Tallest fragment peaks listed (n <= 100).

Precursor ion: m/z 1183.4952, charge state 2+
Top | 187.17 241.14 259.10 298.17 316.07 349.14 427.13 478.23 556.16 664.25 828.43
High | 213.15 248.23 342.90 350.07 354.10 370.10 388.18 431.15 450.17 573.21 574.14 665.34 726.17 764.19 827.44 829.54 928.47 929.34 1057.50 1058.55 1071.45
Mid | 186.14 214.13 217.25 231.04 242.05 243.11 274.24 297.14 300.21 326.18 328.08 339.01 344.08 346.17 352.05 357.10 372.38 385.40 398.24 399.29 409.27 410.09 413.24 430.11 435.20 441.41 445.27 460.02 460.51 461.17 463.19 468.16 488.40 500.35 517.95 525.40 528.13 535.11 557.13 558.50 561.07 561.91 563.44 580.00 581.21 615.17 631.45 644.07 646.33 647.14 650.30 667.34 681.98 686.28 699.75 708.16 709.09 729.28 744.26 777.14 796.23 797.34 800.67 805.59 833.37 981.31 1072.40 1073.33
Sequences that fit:
  EEEGESTMESLSETYWETTK	very strong
Mods: none
Precursor mass error: -1.4 ppm
Backbone bonds with an ion: 10 of 19
From protein: Tripeptidyl-peptidase 2 (Tpp2, Q64514)
Location: 1166-1185
Protein's organism: Mus musculus
Order not fixed by the main ion series: E5-S12, T19-K20
Marked peaks: 248.23: y2, 349.14: y3, 478.23: y4, 664.25: y5, 827.44: y6, 928.47: y7, 1057.50: y8, 259.10: b2, 388.18: b3, 445.27: b4, 646.33: y5-H2O, 241.14: b2-H2O, 370.10: b3-H2O, 427.13: b4-H2O, 556.16: b5-H2O, 744.26: b7-H2O, 231.04: a2 or y2-NH3, 557.13: b5-H2O M+1, 665.34: y5 M+1

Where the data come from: The sample comes from Mus musculus. Protein cleavage by trypsin. Data were collected with HCD fragmentation on Orbitrap Eclipse. The fragment scans are low resolution (about ±0.5 m/z).